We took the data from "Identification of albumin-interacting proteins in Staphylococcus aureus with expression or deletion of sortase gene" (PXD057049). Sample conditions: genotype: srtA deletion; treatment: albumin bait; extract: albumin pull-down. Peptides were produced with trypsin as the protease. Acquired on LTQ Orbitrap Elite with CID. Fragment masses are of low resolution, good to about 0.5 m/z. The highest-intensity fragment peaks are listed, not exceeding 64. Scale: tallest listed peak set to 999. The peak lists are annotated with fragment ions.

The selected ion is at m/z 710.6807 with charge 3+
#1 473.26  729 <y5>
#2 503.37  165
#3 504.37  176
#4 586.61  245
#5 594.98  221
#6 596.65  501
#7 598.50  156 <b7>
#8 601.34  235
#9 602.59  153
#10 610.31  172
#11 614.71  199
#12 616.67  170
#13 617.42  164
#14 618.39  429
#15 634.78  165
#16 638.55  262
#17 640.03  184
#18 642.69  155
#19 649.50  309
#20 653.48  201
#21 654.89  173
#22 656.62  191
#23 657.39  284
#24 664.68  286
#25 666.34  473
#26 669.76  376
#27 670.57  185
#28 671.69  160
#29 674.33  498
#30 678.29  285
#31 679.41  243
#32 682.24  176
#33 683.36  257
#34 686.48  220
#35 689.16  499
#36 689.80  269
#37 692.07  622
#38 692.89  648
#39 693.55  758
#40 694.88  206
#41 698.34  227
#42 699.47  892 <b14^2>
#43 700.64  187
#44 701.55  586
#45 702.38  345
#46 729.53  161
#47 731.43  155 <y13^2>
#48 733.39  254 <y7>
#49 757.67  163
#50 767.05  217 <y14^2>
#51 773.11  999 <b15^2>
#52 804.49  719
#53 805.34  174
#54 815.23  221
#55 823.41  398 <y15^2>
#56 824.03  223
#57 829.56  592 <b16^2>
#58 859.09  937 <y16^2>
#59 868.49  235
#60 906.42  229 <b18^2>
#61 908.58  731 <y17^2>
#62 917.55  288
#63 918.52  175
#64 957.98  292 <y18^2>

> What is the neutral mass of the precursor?
From (m/z − 1.00728) × 3 we get 2129.020 Da.

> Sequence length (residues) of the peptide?
21 residues in total.

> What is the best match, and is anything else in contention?
SGAVVAIAHANC(cam)M(ox)VM(ox)LPGGSR (0.98)